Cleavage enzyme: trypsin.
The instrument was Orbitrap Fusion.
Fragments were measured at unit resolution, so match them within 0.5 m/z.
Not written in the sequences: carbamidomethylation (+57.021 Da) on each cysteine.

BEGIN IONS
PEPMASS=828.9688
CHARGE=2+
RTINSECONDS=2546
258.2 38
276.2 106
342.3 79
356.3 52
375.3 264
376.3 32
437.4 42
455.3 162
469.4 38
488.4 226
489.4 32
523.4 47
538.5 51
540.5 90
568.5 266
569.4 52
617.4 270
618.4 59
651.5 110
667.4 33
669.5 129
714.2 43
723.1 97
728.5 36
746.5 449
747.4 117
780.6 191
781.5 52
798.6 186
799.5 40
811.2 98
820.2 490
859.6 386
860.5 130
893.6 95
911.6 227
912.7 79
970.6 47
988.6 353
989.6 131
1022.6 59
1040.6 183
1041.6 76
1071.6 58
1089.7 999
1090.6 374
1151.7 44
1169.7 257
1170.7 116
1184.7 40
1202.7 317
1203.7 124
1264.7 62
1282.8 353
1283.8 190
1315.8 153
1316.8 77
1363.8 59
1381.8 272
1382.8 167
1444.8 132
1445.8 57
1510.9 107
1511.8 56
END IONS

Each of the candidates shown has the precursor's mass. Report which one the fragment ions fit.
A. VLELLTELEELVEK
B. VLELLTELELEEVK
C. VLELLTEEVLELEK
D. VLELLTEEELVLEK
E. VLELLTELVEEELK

It is A, VLELLTELEELVEK. Matched b and y ions stand at 23 for A, 19 for B, 15 for C, 17 for D and 15 for E.

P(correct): 0.99
Explained peaks: {"258.2": "y2-H2O", "276.2": "y2", "342.3": "b3", "375.3": "y3", "376.3": "y3+i", "437.4": "b4-H2O", "455.3": "b4", "488.4": "y4", "489.4": "y4+i", "540.5": "a5", "568.5": "b5", "569.4": "b5+i", "617.4": "y5", "618.4": "y5+i", "651.5": "b6-H2O", "669.5": "b6", "723.1": "y12²⁺", "728.5": "y6-H2O", "746.5": "y6", "747.4": "y6+i", "780.6": "b7-H2O", "798.6": "b7", "799.5": "b7+i", "820.2": "precursor-H2O²⁺", "859.6": "y7", "860.5": "y7+i", "893.6": "b8-H2O", "911.6": "b8", "912.7": "b8+i", "970.6": "y8-H2O", "988.6": "y8", "989.6": "y8+i", "1022.6": "b9-H2O", "1040.6": "b9", "1041.6": "b9+i", "1071.6": "y9-H2O", "1089.7": "y9", "1090.6": "y9+i", "1151.7": "b10-H2O", "1169.7": "b10", "1170.7": "b10+i", "1184.7": "y10-H2O", "1202.7": "y10", "1203.7": "y10+i", "1264.7": "b11-H2O", "1282.8": "b11", "1283.8": "b11+i", "1315.8": "y11", "1316.8": "y11+i", "1363.8": "b12-H2O", "1381.8": "b12", "1382.8": "b12+i", "1444.8": "y12", "1445.8": "y12+i", "1510.9": "b13", "1511.8": "b13+i"}